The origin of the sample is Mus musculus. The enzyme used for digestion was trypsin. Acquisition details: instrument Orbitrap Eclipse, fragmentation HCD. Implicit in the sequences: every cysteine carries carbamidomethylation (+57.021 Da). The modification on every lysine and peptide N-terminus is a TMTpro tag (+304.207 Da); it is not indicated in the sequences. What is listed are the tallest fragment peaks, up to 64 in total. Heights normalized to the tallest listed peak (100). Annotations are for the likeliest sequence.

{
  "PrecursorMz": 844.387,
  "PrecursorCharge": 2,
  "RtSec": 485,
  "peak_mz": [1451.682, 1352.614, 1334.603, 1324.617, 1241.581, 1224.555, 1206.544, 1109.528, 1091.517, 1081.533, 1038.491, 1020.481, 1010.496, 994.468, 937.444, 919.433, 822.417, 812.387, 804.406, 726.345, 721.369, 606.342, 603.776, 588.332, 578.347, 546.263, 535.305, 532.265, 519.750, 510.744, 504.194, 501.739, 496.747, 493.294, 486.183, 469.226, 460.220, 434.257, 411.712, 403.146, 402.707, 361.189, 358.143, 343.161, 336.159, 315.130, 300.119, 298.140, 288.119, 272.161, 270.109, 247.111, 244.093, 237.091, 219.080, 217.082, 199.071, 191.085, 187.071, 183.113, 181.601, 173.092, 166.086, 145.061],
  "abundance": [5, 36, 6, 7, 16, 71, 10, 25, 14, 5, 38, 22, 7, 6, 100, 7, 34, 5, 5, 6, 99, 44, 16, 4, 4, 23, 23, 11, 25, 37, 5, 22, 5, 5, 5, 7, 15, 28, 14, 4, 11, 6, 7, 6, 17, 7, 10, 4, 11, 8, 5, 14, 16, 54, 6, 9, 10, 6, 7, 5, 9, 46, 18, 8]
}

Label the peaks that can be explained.
y2+ +M(ox)A 237.091; y3+ +V 336.159; b1+ +E 434.257; b2+ +T 535.305; b3+ +A 606.342; b4+ +D 721.369; b5+ +T 822.417; b6+ +D 937.444; b7+ +T 1038.491; b8+ +A 1109.528; b9+ +D 1224.555; b10+ +Q 1352.614; b11+ +V 1451.682; y2-CH4SO+ 173.092; y2-H2O+ 219.080; y3-CH4SO+ 272.161; b3-H2O+ 588.332; b5-H2O+ 804.406; b6-H2O+ 919.433; b7-H2O+ 1020.481; b8-H2O+ 1091.517; b9-H2O+ 1206.544; b10-H2O+ 1334.603; a3+ 578.347; a7+ 1010.496; a8+ 1081.533; a10+ 1324.617; parent-CH4SO++ 812.387; internal AD 187.071; internal DT-H2O 199.071; internal DT 217.082; internal DQ 244.093; internal VM(ox) 247.111; internal TAD-H2O 270.109; internal TAD 288.119; internal ADQ 315.130; internal DQV 343.161; internal ADTD 403.146

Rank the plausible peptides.
1) ETADTDTADQVM(ox)A (confident, 99%)

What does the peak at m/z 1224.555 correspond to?
Assignment for m/z 1224.555: b9+, i.e. the first 9 residues (ETADTDTAD), charge 1+.